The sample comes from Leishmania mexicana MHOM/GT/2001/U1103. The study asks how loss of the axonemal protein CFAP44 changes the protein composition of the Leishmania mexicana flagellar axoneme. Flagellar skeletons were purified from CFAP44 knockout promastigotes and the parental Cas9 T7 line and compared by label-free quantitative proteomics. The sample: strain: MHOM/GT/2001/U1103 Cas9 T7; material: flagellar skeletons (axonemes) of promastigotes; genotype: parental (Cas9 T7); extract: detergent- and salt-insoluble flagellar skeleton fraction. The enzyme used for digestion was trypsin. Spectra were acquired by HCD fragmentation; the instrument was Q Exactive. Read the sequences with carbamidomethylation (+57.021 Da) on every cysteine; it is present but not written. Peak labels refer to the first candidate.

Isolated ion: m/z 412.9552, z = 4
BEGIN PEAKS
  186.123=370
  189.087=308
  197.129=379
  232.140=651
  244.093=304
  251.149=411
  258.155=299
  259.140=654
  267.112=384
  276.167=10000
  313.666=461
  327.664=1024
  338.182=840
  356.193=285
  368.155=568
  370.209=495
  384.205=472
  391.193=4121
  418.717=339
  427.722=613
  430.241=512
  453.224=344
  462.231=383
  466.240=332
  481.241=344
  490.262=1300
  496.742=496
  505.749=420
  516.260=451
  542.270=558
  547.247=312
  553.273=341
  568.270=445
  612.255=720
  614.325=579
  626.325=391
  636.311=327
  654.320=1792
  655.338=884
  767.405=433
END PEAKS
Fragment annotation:
- 276.17: y2
- 391.19: y3
- 654.32: b6
- 490.26: y4
- 327.66: b6^2
- 338.18: int HLS
- 259.14: y2-NH3
- 427.72: b8^2
- 368.16: int TEH
- 370.21: b4-H2O
- 384.21: b7^2
- 767.41: b7
- 505.75: b10-H2O^2
- 251.15: int HL
- 626.33: a6
- 462.23: b9-H2O^2
- 186.12: int GK
- 481.24: int TEHL
- 418.72: b8-H2O^2
- 636.31: b6-H2O
- 258.16: y2-H2O
Top hit: TGKTEHLSSSMVDTR (0.90)
Modified residues: none
Calculated mass: 1647.7886 Da
Precursor mass error: +1.9 ppm
Explained intensity: 75%
Bonds covered: 6 of 14